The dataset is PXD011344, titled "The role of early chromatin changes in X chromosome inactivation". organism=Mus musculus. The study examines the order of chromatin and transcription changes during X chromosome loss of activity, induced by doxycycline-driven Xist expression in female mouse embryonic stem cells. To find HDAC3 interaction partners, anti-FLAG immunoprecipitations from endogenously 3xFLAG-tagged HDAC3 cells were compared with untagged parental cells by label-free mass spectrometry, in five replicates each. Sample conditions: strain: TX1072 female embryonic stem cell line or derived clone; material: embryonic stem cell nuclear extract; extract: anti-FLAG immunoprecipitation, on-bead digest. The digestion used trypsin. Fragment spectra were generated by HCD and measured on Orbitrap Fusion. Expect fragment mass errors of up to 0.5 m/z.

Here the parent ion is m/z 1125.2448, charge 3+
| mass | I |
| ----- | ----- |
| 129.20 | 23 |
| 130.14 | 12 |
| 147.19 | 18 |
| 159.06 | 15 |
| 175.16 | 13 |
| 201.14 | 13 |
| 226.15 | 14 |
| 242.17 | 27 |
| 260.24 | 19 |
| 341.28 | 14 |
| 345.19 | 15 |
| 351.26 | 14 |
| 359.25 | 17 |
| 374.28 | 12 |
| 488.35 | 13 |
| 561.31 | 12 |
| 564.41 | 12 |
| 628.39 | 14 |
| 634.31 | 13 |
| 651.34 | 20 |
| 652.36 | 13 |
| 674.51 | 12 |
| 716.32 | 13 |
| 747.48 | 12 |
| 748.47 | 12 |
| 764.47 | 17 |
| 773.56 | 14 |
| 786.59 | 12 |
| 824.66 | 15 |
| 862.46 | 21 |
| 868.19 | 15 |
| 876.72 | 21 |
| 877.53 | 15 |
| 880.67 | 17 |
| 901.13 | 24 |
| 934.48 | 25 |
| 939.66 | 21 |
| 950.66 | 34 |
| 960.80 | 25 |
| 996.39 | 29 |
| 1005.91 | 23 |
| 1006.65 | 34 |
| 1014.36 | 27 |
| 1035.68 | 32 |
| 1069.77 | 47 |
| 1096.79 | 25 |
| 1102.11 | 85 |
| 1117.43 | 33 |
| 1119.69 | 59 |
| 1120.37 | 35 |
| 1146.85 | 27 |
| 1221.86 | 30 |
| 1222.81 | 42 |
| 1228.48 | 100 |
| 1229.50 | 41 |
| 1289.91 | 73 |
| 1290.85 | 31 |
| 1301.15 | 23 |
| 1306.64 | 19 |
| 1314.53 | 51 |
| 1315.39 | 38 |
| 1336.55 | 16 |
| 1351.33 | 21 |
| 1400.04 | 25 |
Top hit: APGFGFGIAISGGRDNPHFQSGETSIVISDVLK (prob. 90%)
Modifications: none
Calculated mass: 3372.7103 Da
Error: +0.7 ppm
Share of listed intensity explained: 27%
Backbone bonds with an ion: 12 of 32
Fragment ions: 147.19 y1+; 226.15 b3+; 242.17 y2-H2O+; 260.24 y2+; 341.28 y3-H2O+; 345.19 a4+; 359.25 y3+; 561.31 y5+; 634.31 b7+; 674.51 y6+; 747.48 b8+; 773.56 y7+; 876.72 b18++ or y25+++; 880.67 y16++; 901.13 b27+++; 1014.36 b20++; 1119.69 parent-H2O+++; 1221.86 y23++; 1301.15 b26++; 1314.53 y25++